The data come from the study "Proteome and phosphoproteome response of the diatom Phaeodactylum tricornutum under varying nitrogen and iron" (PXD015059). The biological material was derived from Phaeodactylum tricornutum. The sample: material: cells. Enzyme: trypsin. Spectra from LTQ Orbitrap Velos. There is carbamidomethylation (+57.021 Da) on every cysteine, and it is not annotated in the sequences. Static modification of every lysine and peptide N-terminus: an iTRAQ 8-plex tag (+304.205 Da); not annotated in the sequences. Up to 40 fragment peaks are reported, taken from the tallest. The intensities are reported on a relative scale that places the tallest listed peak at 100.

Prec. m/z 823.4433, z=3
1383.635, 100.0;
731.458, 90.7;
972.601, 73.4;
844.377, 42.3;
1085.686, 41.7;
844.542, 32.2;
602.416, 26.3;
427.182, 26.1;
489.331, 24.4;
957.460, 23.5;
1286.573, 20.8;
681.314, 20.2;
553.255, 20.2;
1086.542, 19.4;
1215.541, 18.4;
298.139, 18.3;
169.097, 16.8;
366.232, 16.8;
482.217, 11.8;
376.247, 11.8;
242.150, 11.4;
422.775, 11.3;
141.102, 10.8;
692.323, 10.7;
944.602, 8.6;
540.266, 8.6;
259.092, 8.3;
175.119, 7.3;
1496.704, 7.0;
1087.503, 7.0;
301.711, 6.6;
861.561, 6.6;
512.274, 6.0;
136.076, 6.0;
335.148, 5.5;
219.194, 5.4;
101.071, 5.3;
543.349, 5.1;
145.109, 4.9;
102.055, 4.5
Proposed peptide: ALLELQLPAEELYQAFCR (firm)
Modifications: only the fixed ones
Molecular formula: C105[13C]7H178N27[15N]O32S
Theoretical neutral mass: 2467.3088 Da
Mass error: -0.3 ppm
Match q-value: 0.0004
From protein: Tr-type G domain-containing protein (PTTT1_LOCUS10886, A0A8J9X1A3)
Measured neutral mass: 2467.308 Da
Explained peaks: y1+ = 175.119, y2+ = 335.148, y3+ = 482.217, y4+ = 553.255, y5+ = 681.314, y6+ = 844.377, y7+ = 957.460, y9+ = 1215.541, y10+ = 1286.573, y11+ = 1383.635, y11++ = 692.323, y12+ = 1496.704, b1+ = 376.247, b2+ = 489.331, b3+ = 602.416, b4+ = 731.458, b5+ = 844.542, b6+ = 972.601, b7+ = 1085.686, a6+ = 944.602, int PA-CO = 141.102, int PA = 169.097, int LQ = 242.150, int EE = 259.092, int PAE = 298.139, int PAEE = 427.182, int PAEEL = 540.266, imm. Q = 101.071, imm. E = 102.055, imm. Y = 136.076